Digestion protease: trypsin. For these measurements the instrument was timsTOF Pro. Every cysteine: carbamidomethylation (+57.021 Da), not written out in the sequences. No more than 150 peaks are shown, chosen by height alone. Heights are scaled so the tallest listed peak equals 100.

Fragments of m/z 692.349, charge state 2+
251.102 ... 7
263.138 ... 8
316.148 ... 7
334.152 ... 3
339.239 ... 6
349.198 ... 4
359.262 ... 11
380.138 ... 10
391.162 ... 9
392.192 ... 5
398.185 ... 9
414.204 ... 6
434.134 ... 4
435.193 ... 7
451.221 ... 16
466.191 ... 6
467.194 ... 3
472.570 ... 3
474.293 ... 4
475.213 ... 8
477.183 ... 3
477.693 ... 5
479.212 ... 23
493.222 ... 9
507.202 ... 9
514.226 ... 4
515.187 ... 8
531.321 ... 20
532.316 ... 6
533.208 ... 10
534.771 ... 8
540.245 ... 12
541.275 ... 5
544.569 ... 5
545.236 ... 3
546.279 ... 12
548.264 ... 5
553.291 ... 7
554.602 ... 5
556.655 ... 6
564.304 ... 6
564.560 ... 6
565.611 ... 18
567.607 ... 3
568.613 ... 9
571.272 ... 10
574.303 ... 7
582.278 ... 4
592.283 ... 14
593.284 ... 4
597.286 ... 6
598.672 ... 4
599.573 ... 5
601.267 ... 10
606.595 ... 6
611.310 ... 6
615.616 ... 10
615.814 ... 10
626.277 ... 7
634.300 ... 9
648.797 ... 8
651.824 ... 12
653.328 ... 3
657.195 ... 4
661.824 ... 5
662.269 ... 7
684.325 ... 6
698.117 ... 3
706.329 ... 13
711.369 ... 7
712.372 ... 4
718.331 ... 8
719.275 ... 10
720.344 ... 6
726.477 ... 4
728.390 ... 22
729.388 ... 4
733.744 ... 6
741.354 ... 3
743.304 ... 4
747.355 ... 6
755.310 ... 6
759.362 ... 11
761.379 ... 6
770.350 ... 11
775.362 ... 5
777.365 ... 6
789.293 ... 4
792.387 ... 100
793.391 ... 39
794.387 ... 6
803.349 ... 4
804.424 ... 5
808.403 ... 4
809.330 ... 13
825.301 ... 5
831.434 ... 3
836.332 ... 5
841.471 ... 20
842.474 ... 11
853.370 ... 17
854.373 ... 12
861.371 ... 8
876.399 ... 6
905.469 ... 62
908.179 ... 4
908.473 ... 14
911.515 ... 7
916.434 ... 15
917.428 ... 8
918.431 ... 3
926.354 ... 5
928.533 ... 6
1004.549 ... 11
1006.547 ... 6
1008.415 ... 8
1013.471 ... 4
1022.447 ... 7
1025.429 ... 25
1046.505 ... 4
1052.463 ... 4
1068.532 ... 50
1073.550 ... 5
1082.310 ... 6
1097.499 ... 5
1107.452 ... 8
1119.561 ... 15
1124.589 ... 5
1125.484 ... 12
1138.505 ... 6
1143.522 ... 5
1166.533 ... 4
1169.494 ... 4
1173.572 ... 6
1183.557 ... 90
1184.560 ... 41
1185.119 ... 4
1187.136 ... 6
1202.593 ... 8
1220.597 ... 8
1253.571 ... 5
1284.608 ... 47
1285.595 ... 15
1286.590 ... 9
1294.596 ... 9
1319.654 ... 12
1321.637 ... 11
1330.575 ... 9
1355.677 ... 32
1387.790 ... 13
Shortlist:
* VTDYINM[Oxidation]GDVIK	99%
Modified residues: oxidation on M7
Molecular formula: C60H98N14O21S
Calculated monoisotopic mass: 1382.6752 Da
Explained intensity: 44%
Backbone bonds with an ion: 9 of 11
Precursor neutral mass: 1382.683 Da
Marked peaks:
b3 316.148
y3 359.262
int NM[Oxidation]GD 434.134
y4 474.293
b4 479.212
y9++ 534.771
y10++ 592.283
y11-NH3++ 634.300
b6 706.329
y7-CH4SO 728.390
y7-CH4SO isotope 729.388
y7-NH3 775.362
y7 792.387
y7 isotope 793.391
y7 2nd isotope 794.387
y8-CH4SO 841.471
y8-CH4SO isotope 842.474
b7 853.370
b7 isotope 854.373
y8 905.469
b9 1025.429
y9 1068.532
b10-NH3 1107.452
y10-CH4SO 1119.561
y10-NH3 1166.533
b11-CH4SO 1173.572
y10 1183.557
y10 isotope 1184.560
y11 1284.608